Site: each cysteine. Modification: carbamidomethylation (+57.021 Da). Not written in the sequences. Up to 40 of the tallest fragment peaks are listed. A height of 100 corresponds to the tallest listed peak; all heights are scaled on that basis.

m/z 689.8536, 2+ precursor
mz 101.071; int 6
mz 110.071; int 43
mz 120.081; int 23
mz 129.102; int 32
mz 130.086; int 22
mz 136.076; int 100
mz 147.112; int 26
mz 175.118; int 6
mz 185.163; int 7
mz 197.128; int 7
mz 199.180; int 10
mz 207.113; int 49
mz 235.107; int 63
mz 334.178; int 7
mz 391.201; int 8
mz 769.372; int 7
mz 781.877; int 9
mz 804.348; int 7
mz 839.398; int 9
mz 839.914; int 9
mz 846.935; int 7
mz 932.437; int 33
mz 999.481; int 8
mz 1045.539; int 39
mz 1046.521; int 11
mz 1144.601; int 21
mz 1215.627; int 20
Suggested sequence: YAVLYQPLFDK and a sodium ion in place of a proton (+21.982 Da), position not fixed by the fragments (prob. 0.90)
Source protein: Nucleosome assembly protein 1-like 1 (NAP1L1, P55209)
Organism: Homo sapiens
Fragment assignments: 101.071 imm(Q) | 120.081 imm(F) | 129.102 y1-18 | 130.086 y1-17 | 136.076 imm(Y) | 147.112 y1 | 207.113 a2 | 235.107 b2 | 334.178 b3 | 769.372 y6 | 932.437 y7 | 1045.539 y8 | 1144.601 y9 | 1215.627 y10

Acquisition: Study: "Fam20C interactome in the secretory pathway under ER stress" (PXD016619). Taxonomy: Homo sapiens. The sample: strain: HepG2; material: cells; genotype: FLAG-tagged Fam20C overexpression; extract: anti-FLAG immunoprecipitation, in-gel digest. Enzyme: trypsin. Precursors were fragmented using HCD; instrument: Q Exactive.